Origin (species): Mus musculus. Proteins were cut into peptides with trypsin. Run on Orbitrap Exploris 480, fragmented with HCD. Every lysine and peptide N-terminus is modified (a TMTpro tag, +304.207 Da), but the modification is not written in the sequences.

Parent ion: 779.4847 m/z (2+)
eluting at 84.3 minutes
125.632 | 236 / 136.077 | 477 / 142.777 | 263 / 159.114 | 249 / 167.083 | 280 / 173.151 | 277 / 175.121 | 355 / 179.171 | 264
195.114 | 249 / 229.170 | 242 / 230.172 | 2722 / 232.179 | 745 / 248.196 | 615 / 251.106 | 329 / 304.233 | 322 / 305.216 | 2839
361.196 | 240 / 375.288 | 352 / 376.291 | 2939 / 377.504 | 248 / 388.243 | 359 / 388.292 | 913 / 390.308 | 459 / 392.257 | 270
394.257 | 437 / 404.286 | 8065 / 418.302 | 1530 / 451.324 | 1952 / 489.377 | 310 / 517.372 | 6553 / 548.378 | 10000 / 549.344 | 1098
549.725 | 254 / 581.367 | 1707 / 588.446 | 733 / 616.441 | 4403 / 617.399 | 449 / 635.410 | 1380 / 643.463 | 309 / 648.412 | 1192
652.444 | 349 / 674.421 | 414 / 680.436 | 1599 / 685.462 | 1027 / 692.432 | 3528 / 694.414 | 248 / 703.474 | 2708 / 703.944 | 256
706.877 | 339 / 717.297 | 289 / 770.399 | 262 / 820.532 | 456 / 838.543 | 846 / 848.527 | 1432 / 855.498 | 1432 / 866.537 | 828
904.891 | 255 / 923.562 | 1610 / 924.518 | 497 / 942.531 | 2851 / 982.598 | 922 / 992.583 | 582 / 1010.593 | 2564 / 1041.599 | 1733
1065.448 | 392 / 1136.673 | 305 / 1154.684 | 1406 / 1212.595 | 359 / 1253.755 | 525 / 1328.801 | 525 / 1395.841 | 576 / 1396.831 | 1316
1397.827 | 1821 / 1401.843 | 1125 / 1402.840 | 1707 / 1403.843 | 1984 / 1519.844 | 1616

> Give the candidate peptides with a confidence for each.
VLVSYGSPK
Confidence in the match: 99%

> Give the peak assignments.
mz,ion
451.324,y1
548.378,y2
635.410,y3
692.432,y4
855.498,y5
942.531,y6
1041.599,y7
1154.684,y8
404.286,b1
517.372,b2
616.441,b3
703.474,b4
866.537,b5
923.562,b6
1010.593,b7
617.399,y3-H2O
674.421,y4-H2O
924.518,y6-H2O
1136.673,y8-H2O
685.462,b4-H2O
848.527,b5-H2O
992.583,b7-H2O
376.291,a1
489.377,a2
588.446,a3
838.543,a5
982.598,a7
251.106,int(SY)
136.077,immonium Y
305.216,intact tag

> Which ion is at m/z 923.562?
You are looking at b6 at m/z 923.562, which corresponds to the first 6 residues (VLVSYG), charge 1+.